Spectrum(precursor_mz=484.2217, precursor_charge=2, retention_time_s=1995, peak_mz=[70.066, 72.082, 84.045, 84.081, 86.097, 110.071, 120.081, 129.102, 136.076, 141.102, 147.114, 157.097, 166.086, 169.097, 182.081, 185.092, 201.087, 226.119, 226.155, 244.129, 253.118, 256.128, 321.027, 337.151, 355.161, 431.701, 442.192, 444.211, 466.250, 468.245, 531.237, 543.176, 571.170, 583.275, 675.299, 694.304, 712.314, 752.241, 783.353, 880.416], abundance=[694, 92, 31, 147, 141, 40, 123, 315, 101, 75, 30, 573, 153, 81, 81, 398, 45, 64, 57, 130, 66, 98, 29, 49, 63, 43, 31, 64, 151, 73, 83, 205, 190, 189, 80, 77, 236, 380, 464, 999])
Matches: {"SPAEDKSSF": "very high"}
Modifications: none | Molecular formula: C41H62N10O17 | Calculated mass: 966.4294 Da | Intensity explained: 54% | Cleavages seen: 6 of 8 | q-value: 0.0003 | Taxon: Homo sapiens | Order not shown by the fragments: S1-P2, K6-S7
Explained peaks:
70.066 → imm P
157.097 → a_2
783.353 → y_7
185.092 → b_2
712.314 → y_6
583.275 → y_5
166.086 → y_1
84.081 → imm K-NH3
244.129 → DK internal
120.081 → imm F
256.128 → b_3
169.097 → PA internal
694.304 → y_6-H2O
141.102 → PA-CO internal
468.245 → y_4
253.118 → y_2
444.211 → AEDK internal
201.087 → AE internal
431.701 → y_8-H2O++
84.045 → imm E-H2O

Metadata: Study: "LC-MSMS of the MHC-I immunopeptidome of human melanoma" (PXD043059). Origin (species): Homo sapiens. Protease digestion: not performed. MS/MS acquired on orbitrap.